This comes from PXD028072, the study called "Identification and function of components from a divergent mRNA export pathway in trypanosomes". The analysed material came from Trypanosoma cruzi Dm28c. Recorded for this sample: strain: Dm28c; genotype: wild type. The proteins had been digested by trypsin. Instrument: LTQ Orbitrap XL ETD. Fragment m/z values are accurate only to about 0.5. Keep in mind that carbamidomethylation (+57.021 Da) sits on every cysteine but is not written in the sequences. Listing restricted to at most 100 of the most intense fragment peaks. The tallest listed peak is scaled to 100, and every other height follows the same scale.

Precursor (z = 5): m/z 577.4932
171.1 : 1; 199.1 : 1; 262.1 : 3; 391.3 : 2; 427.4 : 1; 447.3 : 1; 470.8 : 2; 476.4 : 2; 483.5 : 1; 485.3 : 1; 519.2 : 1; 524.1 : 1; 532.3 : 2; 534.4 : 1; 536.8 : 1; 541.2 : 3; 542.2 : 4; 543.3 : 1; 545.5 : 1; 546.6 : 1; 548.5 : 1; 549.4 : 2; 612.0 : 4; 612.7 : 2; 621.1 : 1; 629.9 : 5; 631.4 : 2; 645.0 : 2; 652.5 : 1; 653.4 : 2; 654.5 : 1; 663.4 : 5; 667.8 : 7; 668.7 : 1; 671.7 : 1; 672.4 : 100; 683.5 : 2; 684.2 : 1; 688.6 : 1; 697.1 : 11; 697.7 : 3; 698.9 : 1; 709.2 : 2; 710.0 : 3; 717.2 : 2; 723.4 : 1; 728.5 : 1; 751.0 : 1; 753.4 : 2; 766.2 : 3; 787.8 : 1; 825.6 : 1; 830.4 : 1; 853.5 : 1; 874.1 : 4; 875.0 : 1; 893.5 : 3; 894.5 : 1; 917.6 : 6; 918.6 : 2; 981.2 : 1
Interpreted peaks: b9^2 (476.4), y5-18 (542.2), y5-18 iso1 (543.3), y6 (631.4), y18^3 (683.5), y13^2 (766.2), y15^2 (874.1), y16^2 (917.6)
Candidate sequences:
1) VVGLHQTTDVSSEIIHDEYEAIDGKK 99%
PTMs: none
Elemental formula: C125H199N33O45
Calculated monoisotopic mass: 2882.4298 Da
Mass error: -0.1 ppm
Backbone bonds with an ion: 6 of 25
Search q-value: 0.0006
Neutral mass: 2882.430 Da
Order not shown by the fragments: V1-T8, S12-E13, I14-E20, A21-K26